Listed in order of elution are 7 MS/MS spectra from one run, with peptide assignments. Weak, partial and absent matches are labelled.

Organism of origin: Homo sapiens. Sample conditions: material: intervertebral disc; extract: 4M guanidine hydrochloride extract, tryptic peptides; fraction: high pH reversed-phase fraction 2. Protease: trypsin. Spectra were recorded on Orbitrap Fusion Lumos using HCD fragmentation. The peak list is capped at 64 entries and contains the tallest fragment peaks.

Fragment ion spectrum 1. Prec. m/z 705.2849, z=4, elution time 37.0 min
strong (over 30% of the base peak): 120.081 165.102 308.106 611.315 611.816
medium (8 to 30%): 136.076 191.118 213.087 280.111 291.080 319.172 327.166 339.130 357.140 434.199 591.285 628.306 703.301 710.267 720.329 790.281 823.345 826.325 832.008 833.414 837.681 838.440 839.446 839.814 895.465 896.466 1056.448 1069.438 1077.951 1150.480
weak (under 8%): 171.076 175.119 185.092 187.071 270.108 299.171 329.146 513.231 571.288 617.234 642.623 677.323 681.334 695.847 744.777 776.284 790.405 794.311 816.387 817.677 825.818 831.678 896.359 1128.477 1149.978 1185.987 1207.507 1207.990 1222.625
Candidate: FC[+57.0215]PDGSPSEC[+57.0215]HEHADC[+57.0215]VLER[+0.9840]DGSR
Estimated confidence: weak
Neutral mass: 2817.110 Da
Fragment annotation: F immonium = 120.081, y1 = 175.119, int(PDG) = 270.108, a2 = 280.111, b2 = 308.106, y3 = 319.172, int(GSPS) = 329.146, int(PDGS) = 357.140, y4 = 434.199, y5 = 591.285, y6-NH3 = 703.301, y6 = 720.329, y7-NH3 = 816.387, y7 = 833.414, y22 3+ = 837.681, y18-NH3 2+ = 1069.438, y18 2+ = 1077.951, y20 2+ = 1149.978, y20 2+ M+1 = 1150.480

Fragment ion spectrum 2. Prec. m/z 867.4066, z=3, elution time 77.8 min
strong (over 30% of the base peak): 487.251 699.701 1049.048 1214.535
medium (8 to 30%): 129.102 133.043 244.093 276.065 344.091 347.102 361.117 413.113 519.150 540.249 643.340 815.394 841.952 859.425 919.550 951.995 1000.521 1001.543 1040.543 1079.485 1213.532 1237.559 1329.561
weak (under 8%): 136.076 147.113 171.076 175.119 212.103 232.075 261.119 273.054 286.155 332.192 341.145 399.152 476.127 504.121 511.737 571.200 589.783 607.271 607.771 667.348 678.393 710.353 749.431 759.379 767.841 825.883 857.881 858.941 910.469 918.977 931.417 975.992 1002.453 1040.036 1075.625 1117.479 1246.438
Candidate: C[+39.9949]EAC[+57.0215]PPGYSGPTHQGVGLAFAKANK
Estimated confidence: moderate
Neutral mass: 2599.198 Da
Fragment annotation: y1-H2O = 129.102, C(cam) immonium = 133.043, Y immonium = 136.076, y1 = 147.113, b2 = 273.054, y3 = 332.192, b3 = 344.091, int(EAC[+57.0215]) = 361.117, a4 = 476.127, b4 = 504.121, y6 = 678.393, y7 = 749.431, y17 2+ = 841.952, y19 2+ = 951.995, y20 2+ = 1000.521, y21-H2O 2+ = 1040.036, y21-NH3 2+ = 1040.543, y21 2+ = 1049.048, y11 = 1075.625

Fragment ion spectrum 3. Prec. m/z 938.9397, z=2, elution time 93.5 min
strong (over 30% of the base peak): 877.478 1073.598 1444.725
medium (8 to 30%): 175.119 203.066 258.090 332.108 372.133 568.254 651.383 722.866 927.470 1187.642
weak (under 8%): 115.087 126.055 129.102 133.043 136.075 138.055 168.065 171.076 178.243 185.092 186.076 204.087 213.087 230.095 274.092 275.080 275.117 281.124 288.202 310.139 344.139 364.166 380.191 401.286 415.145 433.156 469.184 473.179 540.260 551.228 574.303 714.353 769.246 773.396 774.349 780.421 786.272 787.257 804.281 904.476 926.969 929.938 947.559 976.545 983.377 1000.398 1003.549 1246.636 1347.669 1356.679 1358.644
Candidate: SDETPC[+57.0215]NPVPESYLIR
Estimated confidence: very strong
PTMs: carbamidomethylation on C6; Chemical formula: C80H125N21O29S; Precursor mass error: -1.3 ppm; Protein's organism: Homo sapiens; Neutral mass: 1875.865 Da; Residues whose order the peaks leave open: S1-D2, S12-Y13
Fragment annotation: C(cam) immonium = 133.043, Y immonium = 136.075, y1 = 175.119, b2 = 203.066, int(PC[+57.0215]-CO) = 230.095, int(PC[+57.0215]) = 258.090, int(C[+57.0215]N) = 275.080, y2 = 288.202, b3 = 332.108, int(PC[+57.0215]N) = 372.133, y3 = 401.286, b4-H2O = 415.145, b4 = 433.156, int(PC[+57.0215]NP) = 469.184, int(TPC[+57.0215]N) = 473.179, int(PC[+57.0215]NPV) = 568.254, y5 = 651.383, y12-NH3 2+ = 714.353, y12 2+ = 722.866, y13 2+ = 773.396, y6 = 780.421, b7-H2O = 786.272, b7-NH3 = 787.257, b7 = 804.281, y7 = 877.478, parent-H2O 2+ = 929.938, y8 = 976.545, b9-NH3 = 983.377, b9 = 1000.398, y9 = 1073.598, y10 = 1187.642, y11 = 1347.669, y12 = 1444.725

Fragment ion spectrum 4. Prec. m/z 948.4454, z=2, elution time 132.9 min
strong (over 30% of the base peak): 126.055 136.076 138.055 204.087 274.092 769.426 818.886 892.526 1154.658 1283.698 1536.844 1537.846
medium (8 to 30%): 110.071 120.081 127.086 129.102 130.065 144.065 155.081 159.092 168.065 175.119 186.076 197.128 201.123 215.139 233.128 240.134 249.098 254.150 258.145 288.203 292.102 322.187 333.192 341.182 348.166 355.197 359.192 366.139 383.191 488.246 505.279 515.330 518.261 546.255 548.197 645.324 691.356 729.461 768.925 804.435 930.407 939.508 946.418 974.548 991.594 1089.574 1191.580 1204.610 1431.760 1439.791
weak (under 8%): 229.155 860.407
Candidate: ASTPN[+0.9840]GYDN[+0.9840]GIIWATWK
Estimated confidence: strong
PTMs: deamidation on N5 and deamidation on N9; Chemical formula: C87H122N20O28; Precursor mass error: +1.3 ppm; Protein's organism: Homo sapiens; Neutral mass: 1894.876 Da; Residues whose order the peaks leave open: A1-T3, P4-Y7, G10-I11, A14-T15, W16-K17
Fragment annotation: y1-H2O = 129.102, Y immonium = 136.076, W immonium = 159.092, y2 = 333.192, y4-NH3 = 488.246, y4 = 505.279, y5 = 691.356, y6 = 804.435, y14 2+ = 818.886, y15-H2O 2+ = 860.407, y8 = 974.548, y9 = 1089.574, y10 = 1204.610

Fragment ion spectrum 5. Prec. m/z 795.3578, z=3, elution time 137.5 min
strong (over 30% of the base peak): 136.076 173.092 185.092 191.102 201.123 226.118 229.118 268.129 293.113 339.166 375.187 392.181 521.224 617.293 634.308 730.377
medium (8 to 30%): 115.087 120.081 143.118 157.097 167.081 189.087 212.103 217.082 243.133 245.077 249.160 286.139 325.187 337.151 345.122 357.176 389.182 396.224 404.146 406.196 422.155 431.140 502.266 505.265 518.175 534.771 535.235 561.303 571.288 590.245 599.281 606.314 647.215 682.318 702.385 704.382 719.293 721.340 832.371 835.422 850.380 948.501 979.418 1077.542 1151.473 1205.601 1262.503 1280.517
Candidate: VEYELSEEGDEPQYLDLPSTA
Estimated confidence: very strong
PTMs: none; Chemical formula: C104H154N22O42; Precursor mass error: -3.2 ppm; Protein's organism: Homo sapiens; Neutral mass: 2383.052 Da; Residues whose order the peaks leave open: V1-E2, G9-D10, P12-L17, P18-S19, T20-A21
Fragment annotation: Y immonium = 136.076, int(PS-CO) = 157.097, int(PS-H2O) = 167.081, y2-H2O = 173.092, int(PS) = 185.092, int(ST) = 189.087, y2 = 191.102, a2 = 201.123, int(SE) = 217.082, int(PQ) = 226.118, b2 = 229.118, int(EL) = 243.133, int(DE) = 245.077, int(PST-H2O) = 268.129, int(PST) = 286.139, int(EY) = 293.113, y4-H2O = 357.176, y4 = 375.187, int(PQY) = 389.182, b3 = 392.181, int(EYE-H2O) = 404.146, int(YEL) = 406.196, int(EYE) = 422.155, int(EEGD) = 431.140, int(PQYL) = 502.266, int(YLDL) = 505.265, b4 = 521.224, a5 = 606.314, int(PQYLD) = 617.293, b5 = 634.308, b6 = 721.340, int(PQYLDL) = 730.377, b7-H2O = 832.371, b7 = 850.380, b8 = 979.418, b10 = 1151.473, b11-H2O = 1262.503, b11 = 1280.517

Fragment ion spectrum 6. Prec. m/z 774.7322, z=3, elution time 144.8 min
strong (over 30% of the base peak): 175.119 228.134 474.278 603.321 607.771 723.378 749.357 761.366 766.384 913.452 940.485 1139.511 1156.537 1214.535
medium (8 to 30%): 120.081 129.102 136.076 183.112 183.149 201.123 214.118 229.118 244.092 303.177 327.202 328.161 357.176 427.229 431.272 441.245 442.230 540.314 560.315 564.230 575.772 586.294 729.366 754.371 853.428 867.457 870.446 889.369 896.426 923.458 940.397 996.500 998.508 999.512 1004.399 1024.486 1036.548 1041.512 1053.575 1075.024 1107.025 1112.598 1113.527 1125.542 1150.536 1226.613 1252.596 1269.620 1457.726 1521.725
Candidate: INVNVNSAAGLLDQFYEK[+43.0058]QR
Estimated confidence: strong
PTMs: carbamylation on K18; Chemical formula: C101H160N30O33; Precursor mass error: -0.7 ppm; Protein's organism: Homo sapiens; Neutral mass: 2321.175 Da; Residues whose order the peaks leave open: I1-N2, N6-G10
Fragment annotation: F immonium = 120.081, Y immonium = 136.076, y1 = 175.119, int(LD-CO) = 201.123, int(NV) = 214.118, b2 = 228.134, int(LD) = 229.118, int(DQ) = 244.092, y2 = 303.177, b3 = 327.202, int(NVN) = 328.161, int(LDQ) = 357.176, int(NVNV) = 427.229, b4 = 441.245, y3 = 474.278, b5 = 540.314, y4-NH3 = 586.294, y4 = 603.321, b7-H2O = 723.378, y5-NH3 = 749.357, y5 = 766.384, y6-NH3 = 896.426, y6 = 913.452, b10-NH3 = 923.458, b10 = 940.485, y7-NH3 = 1024.486, b11-NH3 = 1036.548, y7 = 1041.512, b11 = 1053.575, y8-NH3 = 1139.511, y8 = 1156.537, y9-NH3 = 1252.596, y9 = 1269.620

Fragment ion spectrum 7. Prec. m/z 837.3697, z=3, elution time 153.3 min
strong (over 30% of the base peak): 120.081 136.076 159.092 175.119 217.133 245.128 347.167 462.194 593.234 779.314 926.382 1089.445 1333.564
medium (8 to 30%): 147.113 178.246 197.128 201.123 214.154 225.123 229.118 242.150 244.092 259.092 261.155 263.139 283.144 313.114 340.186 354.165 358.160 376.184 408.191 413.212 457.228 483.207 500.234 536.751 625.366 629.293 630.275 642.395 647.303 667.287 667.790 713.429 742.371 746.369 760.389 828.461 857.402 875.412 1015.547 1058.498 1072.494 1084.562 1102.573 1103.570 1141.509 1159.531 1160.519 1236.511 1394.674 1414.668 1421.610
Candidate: QLEEFLN[+0.9840]QSSPFYFWMN[+0.9840]GDR
Estimated confidence: strong
PTMs: deamidation on N7 and deamidation on N17; Chemical formula: C115H156N26O36S; Precursor mass error: -0.9 ppm; Protein's organism: Homo sapiens; Neutral mass: 2509.087 Da; Residues whose order the peaks leave open: Q1-L2, Q8-S10, G18-D19
Fragment annotation: F immonium = 120.081, Y immonium = 136.076, W immonium = 159.092, y1 = 175.119, int(LN[+0.9840]-CO) = 201.123, a2 = 214.154, int(PF-CO) = 217.133, b2-NH3 = 225.123, int(LN[+0.9840]) = 229.118, b2 = 242.150, int(N[+0.9840]Q) = 244.092, int(PF) = 245.128, int(EE) = 259.092, y3 = 347.167, b3-NH3 = 354.165, int(FLN[+0.9840]) = 376.184, int(PFY) = 408.191, y4 = 462.194, b4-NH3 = 483.207, b4 = 500.234, y5 = 593.234, b5-H2O = 629.293, b5-NH3 = 630.275, b5 = 647.303, y10 2+ = 667.287, y10 2+ M+1 = 667.790, b6-H2O = 742.371, b6 = 760.389, y6 = 779.314, b7-H2O = 857.402, b7 = 875.412, y7 = 926.382, b9-H2O = 1072.494, y8 = 1089.445, b10-H2O = 1159.531, b10-NH3 = 1160.519, y9 = 1236.511, y10 = 1333.564